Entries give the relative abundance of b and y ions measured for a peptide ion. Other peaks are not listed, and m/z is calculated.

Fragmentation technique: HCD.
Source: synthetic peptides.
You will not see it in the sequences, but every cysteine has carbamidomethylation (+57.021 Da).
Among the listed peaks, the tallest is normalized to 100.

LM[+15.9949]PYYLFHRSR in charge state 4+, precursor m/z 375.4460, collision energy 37
175.1190 : 79 y1
209.6297 : 4 y3 2+
261.1267 : 100 b2
262.1510 : 28 y2
278.1591 : 47 y4 2+
351.6934 : 100 y5 2+
358.1795 : 4 b3
381.2016 : 7 y8 3+
408.2354 : 75 y6 2+
418.2521 : 5 y3
489.7670 : 39 y7 2+
521.2429 : 12 b4
555.3110 : 11 y4
571.2987 : 26 y8 2+
619.8251 : 4 y9 2+
702.3794 : 7 y5

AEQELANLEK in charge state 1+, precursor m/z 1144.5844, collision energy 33
147.1128 : 7 y1
201.0870 : 20 b2
276.1554 : 19 y2
329.1456 : 46 b3
389.2395 : 23 y3
458.1881 : 100 b4
503.2824 : 96 y4
571.2722 : 63 b5
574.3195 : 95 y5
642.3093 : 57 b6
687.4036 : 46 y6
756.3522 : 29 b7
816.4462 : 19 y7
869.4363 : 49 b8
944.5048 : 13 y8
998.4789 : 6 b9
1073.5474 : 3 y9

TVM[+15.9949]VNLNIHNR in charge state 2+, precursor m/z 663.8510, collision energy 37
175.1190 : 92 y1
201.1234 : 56 b2
289.1619 : 25 y2
348.1588 : 27 b3
426.2208 : 39 y3
539.3049 : 18 y4
653.3478 : 40 y5
766.4318 : 57 y6
880.4748 : 100 y7
979.5432 : 83 y8

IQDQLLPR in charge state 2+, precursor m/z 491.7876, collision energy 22
175.1190 : 2 y1
242.1499 : 55 b2
272.1717 : 41 y2
357.1768 : 10 b3
385.2558 : 19 y3
435.2456 : 25 y7 2+
485.2354 : 7 b4
498.3398 : 12 y4
598.3195 : 10 b5
626.3984 : 12 y5
711.4036 : 9 b6
741.4254 : 100 y6
869.4839 : 12 y7

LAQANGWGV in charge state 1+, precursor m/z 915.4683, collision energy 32
175.1077 : 3 y2
185.1284 : 26 b2
313.1870 : 100 b3
361.1870 : 23 y3
384.2242 : 39 b4
418.2085 : 4 y4
498.2671 : 18 b5
532.2514 : 9 y5
555.2885 : 36 b6
603.2885 : 10 y6
731.3471 : 5 y7
741.3679 : 21 b7
798.3893 : 18 b8

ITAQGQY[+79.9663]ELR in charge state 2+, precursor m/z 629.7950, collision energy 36
175.1190 : 17 y1
215.1390 : 17 b2
288.2030 : 16 y2
394.6706 : 2 y5 2+
414.2347 : 1 b4
417.2456 : 6 y3
423.1813 : 2 y6 2+
487.2106 : 4 y7 2+
522.7291 : 1 y8 2+
660.2753 : 20 y4
788.3339 : 6 y5
845.3553 : 100 y6
1044.4510 : 37 y8
1145.4987 : 12 y9

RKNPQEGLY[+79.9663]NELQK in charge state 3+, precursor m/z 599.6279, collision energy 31
147.1128 : 46 y1
248.6532 : 8 b4 2+
259.1526 : 3 y4 2+
275.1714 : 27 y2
285.2033 : 11 b2
312.6824 : 38 b5 2+
377.2037 : 34 b6 2+
388.2554 : 25 y3
399.2463 : 59 b3
405.7145 : 18 b7 2+
462.2565 : 36 b8 2+
494.2310 : 17 y7 2+
496.2990 : 2 b4
517.2980 : 13 y4
522.7417 : 23 y8 2+
583.7714 : 17 b9 2+
587.2630 : 3 y9 2+
624.3576 : 37 b5
631.3409 : 30 y5
640.7928 : 38 b10 2+
699.8187 : 32 y11 2+
705.3141 : 100 b11 2+
753.4002 : 47 b6
761.8561 : 45 b12 2+
810.4217 : 19 b7
825.8854 : 20 b13 2+
874.3706 : 87 y6
923.5057 : 11 b8
987.4547 : 29 y7
1044.4762 : 83 y8
1166.5354 : 7 b9
1173.5188 : 27 y9
1409.6210 : 3 b11

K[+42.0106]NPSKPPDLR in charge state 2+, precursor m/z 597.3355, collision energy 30
175.1190 : 2 y1
285.1557 : 11 b2
288.2030 : 24 y2
455.2613 : 9 y8 2+
469.2405 : 2 b4
512.2827 : 2 y9 2+
597.3355 : 100 y5
725.4304 : 2 y6
812.4625 : 2 y7
906.4680 : 7 b8
909.5153 : 18 y8

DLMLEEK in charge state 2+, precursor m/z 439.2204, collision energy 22
147.1128 : 2 y1
229.1183 : 37 b2
276.1554 : 7 y2
325.1649 : 6 y5 2+
360.1588 : 7 b3
381.7069 : 3 y6 2+
405.1980 : 7 y3
473.2428 : 1 b4
518.2820 : 35 y4
649.3225 : 100 y5

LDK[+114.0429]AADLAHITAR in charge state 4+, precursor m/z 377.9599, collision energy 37
175.1190 : 37 y1
229.1183 : 21 b2
246.1561 : 8 y2
299.1770 : 62 y5 2+
334.6956 : 24 y6 2+
347.2037 : 61 y3
391.2376 : 10 y7 2+
448.7511 : 11 y8 2+
460.2878 : 100 y4
471.2562 : 5 b3
484.2696 : 15 y9 2+
519.7881 : 13 y10 2+
597.3467 : 67 y5
668.3839 : 49 y6
781.4679 : 14 y7
896.4948 : 15 y8
967.5320 : 6 y9
1038.5691 : 4 y10

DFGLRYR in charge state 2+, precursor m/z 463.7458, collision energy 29
175.1190 : 6 y1
263.1026 : 3 b2
320.1241 : 3 b3
332.6981 : 4 y5 2+
338.1823 : 3 y2
406.2323 : 100 y6 2+
589.3093 : 2 b5
664.3889 : 2 y5
752.3726 : 2 b6

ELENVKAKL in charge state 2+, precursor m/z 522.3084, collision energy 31
132.1019 : 24 y1
243.1339 : 50 b2
260.1969 : 25 y2
331.2340 : 23 y3
401.2451 : 21 y7 2+
456.7611 : 38 b8 2+
457.7871 : 25 y8 2+
459.3289 : 48 y4
558.3973 : 30 y5
672.4403 : 56 y6
801.4828 : 100 y7
912.5149 : 26 b8

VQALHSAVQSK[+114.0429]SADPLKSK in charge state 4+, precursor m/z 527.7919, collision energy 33
147.1128 : 14 y1
228.1343 : 32 b2
234.1448 : 25 y2
275.1608 : 4 b5 2+
286.6920 : 21 y5 2+
299.1714 : 9 b3
318.6768 : 3 b6 2+
354.1954 : 5 b7 2+
362.2398 : 18 y3
403.7296 : 3 b8 2+
423.2400 : 8 y8 2+
467.7589 : 3 b9 2+
475.3239 : 8 y4
511.2749 : 3 b10 2+
544.3090 : 8 y9 2+
566.3041 : 24 y15 3+
572.3766 : 100 y5
587.8250 : 17 y10 2+
603.9988 : 5 y16 3+
627.6778 : 29 y17 3+
632.3439 : 3 b11 2+
636.3464 : 7 b6
651.8542 : 8 y11 2+
670.3640 : 11 y18 3+
687.4036 : 18 y6
701.3884 : 8 y12 2+
707.3835 : 31 b7
736.9070 : 5 y13 2+
758.4407 : 21 y7
780.4230 : 20 y14 2+
806.4519 : 12 b8
845.4727 : 54 y8
848.9525 : 14 y15 2+
934.5105 : 4 b9
1087.6106 : 5 y9
1174.6426 : 8 y10